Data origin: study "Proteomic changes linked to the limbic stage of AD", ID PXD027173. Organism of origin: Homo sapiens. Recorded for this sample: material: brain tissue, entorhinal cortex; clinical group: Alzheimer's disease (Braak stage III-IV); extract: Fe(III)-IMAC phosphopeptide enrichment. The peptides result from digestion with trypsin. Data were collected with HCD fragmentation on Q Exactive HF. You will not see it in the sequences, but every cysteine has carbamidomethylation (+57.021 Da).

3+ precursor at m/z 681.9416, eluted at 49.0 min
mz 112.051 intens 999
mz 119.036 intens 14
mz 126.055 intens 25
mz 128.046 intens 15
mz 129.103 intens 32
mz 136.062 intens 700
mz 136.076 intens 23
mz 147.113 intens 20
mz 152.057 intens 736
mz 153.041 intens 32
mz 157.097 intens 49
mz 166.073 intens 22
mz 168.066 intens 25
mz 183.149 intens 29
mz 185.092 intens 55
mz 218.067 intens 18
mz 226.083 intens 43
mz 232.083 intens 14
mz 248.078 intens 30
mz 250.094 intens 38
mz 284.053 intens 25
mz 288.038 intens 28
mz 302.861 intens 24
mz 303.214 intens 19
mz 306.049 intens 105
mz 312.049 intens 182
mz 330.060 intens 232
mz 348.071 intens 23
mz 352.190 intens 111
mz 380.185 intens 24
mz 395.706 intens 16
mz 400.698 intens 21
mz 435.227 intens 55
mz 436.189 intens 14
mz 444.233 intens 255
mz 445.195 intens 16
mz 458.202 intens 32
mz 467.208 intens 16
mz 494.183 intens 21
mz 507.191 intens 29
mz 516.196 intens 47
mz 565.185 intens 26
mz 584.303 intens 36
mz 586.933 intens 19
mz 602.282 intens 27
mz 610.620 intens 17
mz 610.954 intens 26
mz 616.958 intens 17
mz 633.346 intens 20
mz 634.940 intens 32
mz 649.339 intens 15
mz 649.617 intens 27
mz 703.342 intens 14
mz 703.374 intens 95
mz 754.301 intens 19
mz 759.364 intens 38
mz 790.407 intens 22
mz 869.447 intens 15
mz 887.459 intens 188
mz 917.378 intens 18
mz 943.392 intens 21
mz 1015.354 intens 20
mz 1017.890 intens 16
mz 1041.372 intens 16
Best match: TS[Phospho]SKES[Phospho]S[Phospho]PIPSPTSDRK [0.20]; or T[Phospho]SSKES[Phospho]S[Phospho]PIPSPTSDRK [0.15]; or TSS[Phospho]KES[Phospho]S[Phospho]PIPSPTSDRK [0.10]; or T[Phospho]S[Phospho]SKESS[Phospho]PIPSPTSDRK [0.10]
Ion assignments for the first candidate: y(1)-H2O 129.103; y(1) 147.113; y(2) 303.214; y(6)++ 352.190; y(7)++ 395.706; y(8)-H2O++ 435.227; y(8)++ 444.233; y(6) 703.374; y(7) 790.407; y(8)-H2O 869.447; y(8) 887.459